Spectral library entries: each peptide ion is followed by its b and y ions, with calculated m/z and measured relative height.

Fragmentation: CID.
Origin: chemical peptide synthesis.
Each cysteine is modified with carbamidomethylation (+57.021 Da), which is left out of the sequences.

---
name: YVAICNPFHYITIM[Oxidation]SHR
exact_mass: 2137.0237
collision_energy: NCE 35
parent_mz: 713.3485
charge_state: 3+
mz: [263.1390,334.1761,447.2602,546.2453,607.2908,633.2922,659.3293,689.8343,760.3770,766.3774,846.3927,902.9347,938.4532,982.4633,987.9875]
intensity: [6,5,1,2,1,2,5,1,4,9,33,19,100,1,2]
ann: ["b2","b3","b4","y4","b5","b10(2+)","y5","b11(2+)","y6","y12(2+)","y13(2+)","y14(2+)","y15(2+)","b16(2+)","y16(2+)"]

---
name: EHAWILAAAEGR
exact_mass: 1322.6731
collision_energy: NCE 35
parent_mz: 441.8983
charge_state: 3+
mz: [169.5766,175.1190,181.0951,216.6137,232.1404,252.1323,267.1088,287.6508,319.1583,338.1459,344.1928,361.1830,375.7003,400.7349,411.2189,432.2201,446.7374,482.2560,493.7745,503.2572,524.2252,546.7773,574.2944,575.2880,597.8226,637.3093,687.3784,750.3933,821.4304,892.4676]
intensity: [2,1,3,3,12,16,3,24,3,2,20,44,29,3,72,100,8,44,3,40,6,20,40,10,3,16,2,16,11,2]
ann: ["b3(2+)","y1","y3(2+)","y4(2+)","y2","y5(2+)","b2","y6(2+)","b5(2+)","b3","y7(2+)","y3","b6(2+)","y8(2+)","b7(2+)","y4","b8(2+)","b9(2+)","y9(2+)","y5","b4","b10(2+)","y6","b11(2+)","y11(2+)","b5","y7","b6","b7","b8"]

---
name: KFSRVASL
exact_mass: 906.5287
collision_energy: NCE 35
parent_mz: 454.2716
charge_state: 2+
mz: [219.1339,276.1707,345.2083,388.7243,389.2395,390.2242,519.3038,545.3406,618.3722,632.3726,689.4093,776.4413,779.4410]
intensity: [7,4,7,12,13,3,3,1,3,47,7,1,100]
ann: ["y2","b2","b6(2+)","b7(2+)","y4","y7(2+)","b4","y5","b5","y6","b6","b7","y7"]

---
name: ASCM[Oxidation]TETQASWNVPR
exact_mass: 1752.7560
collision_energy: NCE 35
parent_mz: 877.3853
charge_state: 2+
mz: [272.1717,371.2401,466.1425,485.2831,567.1901,671.3624,696.2327,718.3354,758.3944,797.2804,798.3507,829.4315,841.8667,925.3390,957.4901,996.3761,1058.5377,1083.4081,1187.5803,1269.4874,1288.6281,1383.5304,1435.6635,1482.5988,1579.6516]
intensity: [38,14,1,30,2,34,9,3,53,6,18,44,23,14,18,23,34,15,13,15,11,15,5,100,2]
ann: ["y2","y3","b4","y4","b5","y5","b6","y12(2+)","y6","b7","y13(2+)","y7","y14(2+)","b8","y8","b9","y9","b10","y10","b11","y11","b12","y12","b13","b14"]

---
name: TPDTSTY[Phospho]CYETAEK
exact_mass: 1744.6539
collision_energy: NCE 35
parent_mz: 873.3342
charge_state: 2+
mz: [276.1554,314.1347,347.1925,415.1823,448.2402,450.6920,502.2144,572.2068,577.2828,603.2620,622.7307,666.2467,716.7706,740.3461,774.2840,822.8104,846.2917,900.3768,1006.3223,1143.4064,1169.3857,1244.4541,1298.4282,1331.4861,1399.4760,1432.5338,1470.5131,1547.5608,1599.5557]
intensity: [4,15,11,18,36,3,9,4,23,1,21,19,18,63,17,100,61,39,7,61,12,71,12,93,2,38,6,12,8]
ann: ["y2","b3","y3","b4","y4","y7(2+)","b5","y8(2+)","y5","b6","y9(2+)","y10(2+)","y11(2+)","y6","y12(2+)","y13(2+)","b7","y7","b8","y8","b9","y9","b10","y10","b11","y11","b12","y12","b13"]

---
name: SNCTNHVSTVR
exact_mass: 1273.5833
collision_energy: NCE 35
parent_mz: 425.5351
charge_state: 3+
mz: [202.0822,349.7008,357.6348,362.1129,375.2350,406.7223,457.2462,462.2671,463.1606,537.2615,561.3355,577.2035,594.2830,698.3944,714.2624]
intensity: [17,8,4,6,6,29,45,32,8,100,5,3,11,1,2]
ann: ["b2","y6(2+)","b6(2+)","b3","y3","y7(2+)","y8(2+)","y4","b4","y9(2+)","y5","b5","y10(2+)","y6","b6"]

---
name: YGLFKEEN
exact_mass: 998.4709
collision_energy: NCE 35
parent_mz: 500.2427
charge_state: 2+
mz: [221.0921,260.1241,262.1034,334.1761,369.6947,390.2003,391.1460,418.7111,434.2160,519.2409,609.3395,666.3093,738.3821,779.3934,836.4149,867.4247]
intensity: [29,1,7,28,5,25,3,3,8,29,5,100,15,44,27,36]
ann: ["b2","y4(2+)","y2","b3","b6(2+)","y6(2+)","y3","y7(2+)","b7(2+)","y4","b5","y5","b6","y6","y7","b7"]

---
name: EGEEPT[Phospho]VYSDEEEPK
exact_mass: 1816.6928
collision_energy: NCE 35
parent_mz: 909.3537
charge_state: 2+
mz: [316.1139,373.2082,417.1798,445.1565,502.2508,631.2933,638.7527,687.2791,746.3203,751.8004,816.3217,822.2917,833.3523,844.8324,985.3550,996.4156,1072.3871,1095.4840,1187.4141,1276.4980,1316.4565,1373.5508,1445.4991,1502.5934,1574.5417]
intensity: [2,4,1,11,5,11,21,38,10,4,2,9,41,3,3,100,1,8,3,12,2,50,1,2,8]
ann: ["b3","y3","y7(2+)","b4","y4","y5","y10(2+)","y11(2+)","y6","y12(2+)","y13(2+)","b7","y7","y14(2+)","b8","y8","b9","y9","b10","y10","b11","y11","b12","y12","b13"]

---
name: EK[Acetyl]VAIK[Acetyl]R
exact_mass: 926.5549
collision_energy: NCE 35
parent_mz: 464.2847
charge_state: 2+
mz: [175.1190,300.1554,314.7107,345.2245,399.2238,399.7634,458.3085,529.3456,583.3450,628.4141,753.4505,798.5196]
intensity: [5,10,1,100,11,4,40,83,3,51,1,3]
ann: ["y1","b2","y5(2+)","y2","b3","y6(2+)","y3","y4","b5","y5","b6","y6"]

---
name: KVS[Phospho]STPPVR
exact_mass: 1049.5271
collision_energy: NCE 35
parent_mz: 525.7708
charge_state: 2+
mz: [175.1190,228.1707,371.2401,395.1690,461.7233,468.2929,482.2010,569.3406,583.2487,656.3726,823.3710,876.4227,922.4394]
intensity: [4,11,4,4,2,100,2,7,7,26,8,4,3]
ann: ["y1","b2","y3","b3","y8(2+)","y4","b4","y5","b5","y6","y7","b8","y8"]

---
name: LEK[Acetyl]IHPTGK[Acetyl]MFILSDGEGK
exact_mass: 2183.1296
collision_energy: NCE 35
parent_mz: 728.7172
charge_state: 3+
mz: [243.1339,333.1768,353.1743,390.1983,413.2395,431.2451,483.2505,505.2253,526.3235,544.8086,548.7708,592.2573,610.3288,633.8235,662.3343,663.3824,683.8630,705.3414,712.8582,740.4050,760.4352,761.3845,796.9471,818.4254,829.9140,840.4631,861.4829,886.4560,897.9766,918.5043,926.4873,965.4938,971.5088,991.0086,1019.5193,1036.0300,1088.6099,1096.5343,1219.6504,1323.6613,1366.7188,1479.8029,1521.7617]
intensity: [5,1,1,10,11,2,4,15,5,15,4,68,34,2,2,17,81,100,4,30,1,26,32,51,17,12,4,23,13,3,7,43,74,13,6,4,11,13,9,1,5,1,1]
ann: ["b2","y3","y7(2+)","y4","b3","b7(2+)","y9(2+)","y5","b4","b9(2+)","y10(2+)","y6","b10(2+)","y11(2+)","y12(2+)","b5","b11(2+)","y7","y13(2+)","b12(2+)","b6","y14(2+)","b13(2+)","y8","y15(2+)","b14(2+)","b7","y16(2+)","b15(2+)","b8","b16(2+)","y9","y17(2+)","b17(2+)","b18(2+)","y18(2+)","b9","y10","b10","y12","b11","b12","y14"]

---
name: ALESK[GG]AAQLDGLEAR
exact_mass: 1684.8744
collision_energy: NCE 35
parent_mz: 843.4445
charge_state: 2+
mz: [246.1561,314.1711,375.1987,393.2112,401.2031,457.2405,486.7591,488.2827,513.7825,545.3042,643.3409,656.3488,660.3311,686.8626,714.3781,751.3839,773.4152,785.4152,807.9259,901.4738,913.4738,972.5109,1026.5579,1043.5480,1141.5847,1198.6062,1285.6859,1311.6903,1372.7179,1440.7329,1501.7605,1511.7700]
intensity: [11,8,23,1,9,2,2,5,2,74,41,2,67,42,35,32,74,35,11,68,28,90,34,100,35,4,8,22,7,16,3,10]
ann: ["y2","b3","y3","b7(2+)","b4","b8(2+)","y9(2+)","y4","b9(2+)","y5","b5","b12(2+)","y6","y12(2+)","b6","y13(2+)","y7","b7","y14(2+)","y8","b8","y9","b9","y10","b10","b11","y11","b12","y12","b13","y13","b14"]

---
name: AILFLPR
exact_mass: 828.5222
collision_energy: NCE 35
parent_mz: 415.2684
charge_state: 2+
mz: [185.1284,272.1717,298.2125,323.2078,379.7498,385.2558,445.2809,532.3242,558.3650,645.4083]
intensity: [44,8,33,44,1,22,11,56,8,100]
ann: ["b2","y2","b3","y5(2+)","y6(2+)","y3","b4","y4","b5","y5"]

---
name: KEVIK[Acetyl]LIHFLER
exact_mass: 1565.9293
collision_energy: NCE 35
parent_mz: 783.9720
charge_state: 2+
mz: [258.1448,304.1616,357.2133,407.7321,417.2456,433.7891,470.2973,502.3186,549.3269,564.3140,575.8528,605.8690,632.3948,640.4028,655.4032,696.9161,701.3729,719.9245,753.4869,814.4570,866.5710,927.5411,1003.6299,1097.6466,1150.6982,1210.7307,1263.7823,1309.7991,1392.8250,1438.8417]
intensity: [4,6,7,1,12,1,11,2,9,55,4,12,1,29,49,5,100,64,44,69,45,83,40,72,12,41,10,19,23,8]
ann: ["b2","y2","b3","y6(2+)","y3","b7(2+)","b4","b8(2+)","y8(2+)","y4","b9(2+)","y9(2+)","b10(2+)","b5","y10(2+)","b11(2+)","y5","y11(2+)","b6","y6","b7","y7","b8","y8","b9","y9","b10","y10","b11","y11"]